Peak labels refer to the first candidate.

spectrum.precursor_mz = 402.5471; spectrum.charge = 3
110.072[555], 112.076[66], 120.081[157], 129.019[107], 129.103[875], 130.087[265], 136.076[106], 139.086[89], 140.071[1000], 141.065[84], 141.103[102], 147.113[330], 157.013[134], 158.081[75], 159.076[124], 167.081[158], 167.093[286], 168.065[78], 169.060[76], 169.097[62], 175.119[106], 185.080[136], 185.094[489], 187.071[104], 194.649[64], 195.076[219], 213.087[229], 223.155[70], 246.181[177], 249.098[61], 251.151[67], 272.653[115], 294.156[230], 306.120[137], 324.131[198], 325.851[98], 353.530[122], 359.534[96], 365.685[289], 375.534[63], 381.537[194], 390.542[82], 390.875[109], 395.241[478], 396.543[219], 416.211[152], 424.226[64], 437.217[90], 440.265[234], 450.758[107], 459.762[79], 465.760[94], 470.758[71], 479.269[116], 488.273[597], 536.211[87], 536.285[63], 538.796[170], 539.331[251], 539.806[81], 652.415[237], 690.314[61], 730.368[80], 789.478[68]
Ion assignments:
mz,ion
147.113,y1 +K
246.181,y2 +V
440.265,y3 +H[Carbamidomethyl]
539.331,y4 +V
652.415,y5 +L
789.478,y6 +H
395.241,y6++
459.762,y7++ +E
488.273,y8++ +G
325.851,y8+++
538.796,y9++ +T
359.534,y9+++
129.103,y1-H2O
130.087,y1-NH3
450.758,y7-H2O++
479.269,y8-H2O++
213.087,b2-H2O
536.211,b5-H2O
396.543,p-H2O+++
306.120,internal-GEH-H2O
324.131,internal-GEH
437.217,internal-GEHL
110.072,imm H
Best hit: ETGEHLVH[Carbamidomethyl]VK (high, 90%)
PTMs: carbamidomethylation on H8 | Formula: C52H84N16O17 | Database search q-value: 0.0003 | Organism: Homo sapiens | Order taken from the database: none

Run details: Organism of origin: Homo sapiens. Conditions of this sample: strain: LN308 glioblastoma cell line; material: conditioned medium (secretome); medium: serum-free DMEM; extract: ethanol-precipitated proteins, tryptic digest. The protease used was trypsin. Spectra from Q Exactive, fragmentation method HCD.